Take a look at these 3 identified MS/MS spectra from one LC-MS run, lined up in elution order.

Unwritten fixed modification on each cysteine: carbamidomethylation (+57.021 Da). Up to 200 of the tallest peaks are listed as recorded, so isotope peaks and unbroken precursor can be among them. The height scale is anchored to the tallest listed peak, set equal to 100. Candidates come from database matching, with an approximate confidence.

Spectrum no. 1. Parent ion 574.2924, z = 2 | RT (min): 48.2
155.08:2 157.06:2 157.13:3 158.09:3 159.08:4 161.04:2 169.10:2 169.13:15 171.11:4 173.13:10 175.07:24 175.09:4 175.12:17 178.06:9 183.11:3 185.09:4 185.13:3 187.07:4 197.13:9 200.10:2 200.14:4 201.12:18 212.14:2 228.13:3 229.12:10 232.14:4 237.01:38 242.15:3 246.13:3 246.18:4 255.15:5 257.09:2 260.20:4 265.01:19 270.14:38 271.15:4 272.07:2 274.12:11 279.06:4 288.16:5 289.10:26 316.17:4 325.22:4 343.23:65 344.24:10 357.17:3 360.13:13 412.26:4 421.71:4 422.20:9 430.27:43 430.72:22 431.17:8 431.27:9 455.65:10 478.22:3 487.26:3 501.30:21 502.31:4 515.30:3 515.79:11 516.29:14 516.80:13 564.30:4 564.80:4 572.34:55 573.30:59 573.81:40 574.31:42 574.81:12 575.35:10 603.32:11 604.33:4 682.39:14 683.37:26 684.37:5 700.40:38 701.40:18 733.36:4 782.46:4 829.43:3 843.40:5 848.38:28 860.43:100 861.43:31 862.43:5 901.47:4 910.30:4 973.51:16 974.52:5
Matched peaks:
y(2)	246.18
y(3)	343.23
y(4)	430.27
y(5)	501.30
y(6)	572.34
y(7)	700.40
y(8)	860.43
y(8)^2	430.72
y(9)	973.51
y(9)^2	487.26
b(2)	175.07
b(3)	288.16
y(3)-H2O	325.22
y(4)-H2O	412.26
y(5)-H2O^2	242.15
y(7)-H2O	682.39
y(7)-NH3	683.37
y(8)-NH3	843.40
y(8)-H2O^2	421.71
y(8)-NH3^2	422.20
b(2)-H2O	157.06
b(3)-H2O	270.14
internal-AS	159.08
internal-PV-CO	169.13
internal-SI-CO	173.13
internal-SI-H2O	183.11
internal-SP	185.09
internal-PV	197.13
internal-QA	200.10
internal-SI	201.12
internal-IC-CO	246.13
internal-IC	274.12
internal-CQ	289.10
internal-CQA	360.13
internal-CQAA	431.17
b(3)-H2O iso1	271.15
y(3) iso1	344.24
y(4) iso1	431.27
y(5) iso1	502.31
y(7)-NH3 iso1	684.37
y(7) iso1	701.40
y(8) iso1	861.43
y(8) iso2	862.43
Proposed peptides: {"SSICQAASPVK": 0.99}
Elemental formula: C47H82N14O17S; Matched intensity: 61%; Taxon: Ruegeria pomeroyi; Observed mass: 1146.570 Da

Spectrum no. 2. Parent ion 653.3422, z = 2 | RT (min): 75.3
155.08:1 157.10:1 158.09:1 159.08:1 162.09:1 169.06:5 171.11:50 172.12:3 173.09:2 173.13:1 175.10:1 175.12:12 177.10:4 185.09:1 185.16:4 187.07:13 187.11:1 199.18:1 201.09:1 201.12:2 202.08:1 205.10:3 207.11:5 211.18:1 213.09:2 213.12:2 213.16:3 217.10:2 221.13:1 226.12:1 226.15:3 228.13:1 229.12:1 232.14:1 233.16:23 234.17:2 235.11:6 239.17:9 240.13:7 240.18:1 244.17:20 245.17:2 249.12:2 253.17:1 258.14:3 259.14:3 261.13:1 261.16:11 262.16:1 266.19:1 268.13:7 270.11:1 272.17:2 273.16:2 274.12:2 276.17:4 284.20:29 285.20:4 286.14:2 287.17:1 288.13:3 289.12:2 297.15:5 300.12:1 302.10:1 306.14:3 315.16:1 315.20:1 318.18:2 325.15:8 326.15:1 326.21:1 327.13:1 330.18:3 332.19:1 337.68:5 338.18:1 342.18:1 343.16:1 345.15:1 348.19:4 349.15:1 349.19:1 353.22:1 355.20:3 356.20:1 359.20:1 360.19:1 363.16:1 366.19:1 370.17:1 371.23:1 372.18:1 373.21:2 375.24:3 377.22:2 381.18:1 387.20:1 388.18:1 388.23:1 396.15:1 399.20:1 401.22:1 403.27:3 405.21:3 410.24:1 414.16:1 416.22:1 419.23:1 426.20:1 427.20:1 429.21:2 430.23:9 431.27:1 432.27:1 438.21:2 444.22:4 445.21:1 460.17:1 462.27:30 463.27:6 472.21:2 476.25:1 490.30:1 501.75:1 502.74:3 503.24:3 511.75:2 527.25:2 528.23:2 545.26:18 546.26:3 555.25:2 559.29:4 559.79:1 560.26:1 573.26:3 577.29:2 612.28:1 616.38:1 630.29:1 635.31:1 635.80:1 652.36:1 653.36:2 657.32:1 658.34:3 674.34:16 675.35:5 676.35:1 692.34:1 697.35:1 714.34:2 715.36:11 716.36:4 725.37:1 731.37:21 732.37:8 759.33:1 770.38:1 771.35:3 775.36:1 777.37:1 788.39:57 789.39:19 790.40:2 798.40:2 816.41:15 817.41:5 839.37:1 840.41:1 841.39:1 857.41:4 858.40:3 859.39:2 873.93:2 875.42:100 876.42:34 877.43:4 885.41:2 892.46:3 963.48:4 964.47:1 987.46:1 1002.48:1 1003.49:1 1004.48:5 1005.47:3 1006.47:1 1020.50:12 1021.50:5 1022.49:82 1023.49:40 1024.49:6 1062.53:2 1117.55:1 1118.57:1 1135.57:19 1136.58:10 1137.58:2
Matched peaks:
y(1)	175.12
y(2)	276.17
y(3)	375.24
y(4)	462.27
y(5)	577.29
y(6)	674.34
y(6)^2	337.68
y(7)	731.37
y(7)^2	366.19
y(8)	788.39
y(9)	875.42
y(9)^2	438.21
y(10)	1022.49
y(10)^2	511.75
y(11)	1135.57
b(2)	171.11
b(3)	284.20
y(1)-NH3	158.09
y(2)-NH3	259.14
y(5)-H2O	559.29
y(5)-NH3	560.26
y(6)-NH3	657.32
y(7)-NH3	714.34
y(8)-H2O	770.38
y(9)-H2O	857.41
y(9)-H2O^2	429.21
y(10)-H2O	1004.48
y(10)-H2O^2	502.74
y(10)-NH3^2	503.24
y(11)-H2O	1117.55
b(3)-H2O	266.19
internal-GP	155.08
internal-VT-CO	173.13
internal-PD-CO	185.09
internal-VI-CO	185.16
internal-SV	187.11
internal-VT	201.12
internal-SGG	202.08
internal-FS-CO	207.11
internal-PD	213.09
internal-VI	213.16
internal-FS-H2O	217.10
internal-IF-CO	233.16
internal-FS	235.11
internal-IF	261.16
internal-GPD	270.11
internal-PDS	300.12
internal-GGPD	327.13
internal-IFS-H2O	330.18
internal-IFS	348.19
internal-FSGG	349.15
internal-IFSG	405.21
b(2) iso1	172.12
internal-IF-CO iso1	234.17
internal-IF iso1	262.16
b(3) iso1	285.20
y(6)^2 iso1	338.18
internal-IFS iso1	349.19
y(4) iso1	463.27
y(6) iso1	675.35
y(6) iso2	676.35
y(7) iso1	732.37
y(8) iso1	789.39
y(8) iso2	790.40
y(9) iso1	876.42
y(9) iso2	877.43
y(10)-H2O iso1	1005.47
y(10) iso1	1023.49
y(10) iso2	1024.49
y(11) iso1	1136.58
y(11) iso2	1137.58
Proposed peptides: {"AVIFSGGPDSVTR": 0.99}
Elemental formula: C57H92N16O19; Matched intensity: 70%; Taxon: Ruegeria pomeroyi; Observed mass: 1304.670 Da
Probable second peptide in the scan: EGVGFTGIDGEPK, charge 2, m/z 653.32; its peaks: b(2) 187.07, y(2) 244.17, b(3) 286.14, b(4) 343.16, y(3) 373.21, y(4) 430.23, y(5) 545.26, y(6) 658.34, y(7) 715.36, y(8) 816.41, y(9) 963.48, y(10) 1020.50

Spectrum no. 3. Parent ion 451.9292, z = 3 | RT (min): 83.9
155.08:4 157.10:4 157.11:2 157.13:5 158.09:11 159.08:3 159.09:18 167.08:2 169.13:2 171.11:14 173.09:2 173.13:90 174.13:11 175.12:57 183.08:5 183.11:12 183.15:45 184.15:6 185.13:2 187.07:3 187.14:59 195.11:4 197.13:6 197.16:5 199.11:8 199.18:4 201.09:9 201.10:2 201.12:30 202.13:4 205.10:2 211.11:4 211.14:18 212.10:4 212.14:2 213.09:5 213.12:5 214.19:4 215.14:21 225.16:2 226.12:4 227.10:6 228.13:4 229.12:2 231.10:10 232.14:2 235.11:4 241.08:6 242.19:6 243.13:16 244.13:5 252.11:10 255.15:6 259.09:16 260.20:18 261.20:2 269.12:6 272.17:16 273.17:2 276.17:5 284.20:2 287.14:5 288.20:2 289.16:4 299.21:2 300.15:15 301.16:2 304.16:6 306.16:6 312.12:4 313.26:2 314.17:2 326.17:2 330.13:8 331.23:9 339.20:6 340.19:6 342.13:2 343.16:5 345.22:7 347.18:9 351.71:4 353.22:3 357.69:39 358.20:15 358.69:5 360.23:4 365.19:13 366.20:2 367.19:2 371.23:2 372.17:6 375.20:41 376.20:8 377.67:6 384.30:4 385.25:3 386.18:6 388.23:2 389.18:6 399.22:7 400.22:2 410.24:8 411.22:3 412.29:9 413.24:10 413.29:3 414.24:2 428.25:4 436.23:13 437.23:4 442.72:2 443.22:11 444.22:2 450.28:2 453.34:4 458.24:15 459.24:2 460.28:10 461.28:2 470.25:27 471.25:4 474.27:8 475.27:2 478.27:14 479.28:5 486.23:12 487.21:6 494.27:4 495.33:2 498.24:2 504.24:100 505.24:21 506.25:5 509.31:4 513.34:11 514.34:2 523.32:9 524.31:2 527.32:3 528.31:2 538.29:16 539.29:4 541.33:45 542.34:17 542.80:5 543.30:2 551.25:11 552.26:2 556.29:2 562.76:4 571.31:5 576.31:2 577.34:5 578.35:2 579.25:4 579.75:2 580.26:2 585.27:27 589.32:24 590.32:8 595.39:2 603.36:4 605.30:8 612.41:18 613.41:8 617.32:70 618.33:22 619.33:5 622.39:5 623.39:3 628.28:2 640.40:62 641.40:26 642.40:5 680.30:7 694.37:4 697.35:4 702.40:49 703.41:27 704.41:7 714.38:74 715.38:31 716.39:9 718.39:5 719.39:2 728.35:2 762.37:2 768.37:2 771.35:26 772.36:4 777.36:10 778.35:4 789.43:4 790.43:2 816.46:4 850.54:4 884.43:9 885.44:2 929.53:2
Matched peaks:
y(1)	175.12
y(2)	304.16
y(3)	375.20
y(4)	504.24
y(5)	617.32
y(6)	714.38
y(6)^2	357.69
b(2)	242.19
b(3)	299.21
b(4)	412.29
b(5)	541.33
b(6)	640.40
b(8)	850.54
y(1)-H2O	157.11
y(1)-NH3	158.09
y(2)-NH3	287.14
y(4)-H2O	486.23
y(4)-NH3	487.21
y(6)-NH3	697.35
b(2)-NH3	225.16
b(5)-H2O	523.32
b(6)-H2O	622.39
a(2)	214.19
a(4)	384.30
a(5)	513.34
a(6)	612.41
internal-LGL	284.20
internal-GLE	300.15
internal-EAE-H2O	312.12
internal-LEA	314.17
internal-EVP	326.17
internal-EAE	330.13
internal-GLEV	399.22
internal-PLEA	411.22
internal-LGLE	413.24
internal-LEAE	443.22
internal-GLE iso1	301.16
y(6)^2 iso1	358.20
y(3) iso1	376.20
internal-GLEV iso1	400.22
b(4) iso1	413.29
internal-LGLE iso1	414.24
internal-LEAE iso1	444.22
y(4) iso1	505.24
y(4) iso2	506.25
b(5) iso1	542.34
a(6) iso1	613.41
y(5) iso1	618.33
y(5) iso2	619.33
b(6) iso1	641.40
b(6) iso2	642.40
y(6) iso1	715.38
y(6) iso2	716.39
Proposed peptides: {"KLGLEVPLEAER": 0.99}
Elemental formula: C60H104N16O19; Matched intensity: 43%; Taxon: Ruegeria pomeroyi; Observed mass: 1352.766 Da
Probable second peptide in the scan: SLIEEALK, charge 2, m/z 451.76; its peaks: b(2) 201.12, y(2) 260.20, y(3) 331.23, y(4) 460.28, y(5) 589.32, y(6) 702.40

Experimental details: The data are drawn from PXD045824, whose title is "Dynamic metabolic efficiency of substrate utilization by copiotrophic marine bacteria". Organisms in this study: Alteromonas macleodii and Ruegeria pomeroyi DSS-3. Sample conditions: strain: DSS-3; material: cells; medium: acetate. The proteins underwent trypsin digestion. Mass spectrometer used: Orbitrap Fusion.